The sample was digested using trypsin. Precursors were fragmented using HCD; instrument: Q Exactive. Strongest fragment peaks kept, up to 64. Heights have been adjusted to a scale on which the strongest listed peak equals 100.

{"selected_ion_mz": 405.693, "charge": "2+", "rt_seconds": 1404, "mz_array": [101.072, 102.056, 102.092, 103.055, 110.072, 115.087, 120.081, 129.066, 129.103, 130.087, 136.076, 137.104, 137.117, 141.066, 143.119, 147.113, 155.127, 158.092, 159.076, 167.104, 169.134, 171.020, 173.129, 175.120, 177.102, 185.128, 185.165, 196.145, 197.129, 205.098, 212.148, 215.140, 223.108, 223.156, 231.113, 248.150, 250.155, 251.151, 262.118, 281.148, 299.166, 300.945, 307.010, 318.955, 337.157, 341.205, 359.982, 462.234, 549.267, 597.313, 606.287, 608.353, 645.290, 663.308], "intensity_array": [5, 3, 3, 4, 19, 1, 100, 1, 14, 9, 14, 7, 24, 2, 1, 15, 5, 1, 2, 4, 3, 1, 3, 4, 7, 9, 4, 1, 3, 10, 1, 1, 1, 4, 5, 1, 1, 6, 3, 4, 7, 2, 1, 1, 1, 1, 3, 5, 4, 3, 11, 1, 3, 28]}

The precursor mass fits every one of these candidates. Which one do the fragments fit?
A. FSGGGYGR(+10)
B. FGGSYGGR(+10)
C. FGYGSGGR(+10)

(B)
Count of matched b and y ions: 3 for A, 7 for B and 5 for C.

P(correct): 99%
Fragment assignments: 185.128 [y1+], 462.234 [y4+], 549.267 [y5+], 606.287 [y6+], 663.308 [y7+], 205.098 [b2+], 262.118 [b3+], 223.108 [y4-NH3++], 177.102 [a2+], 120.081 [F immonium], 136.076 [Y immonium]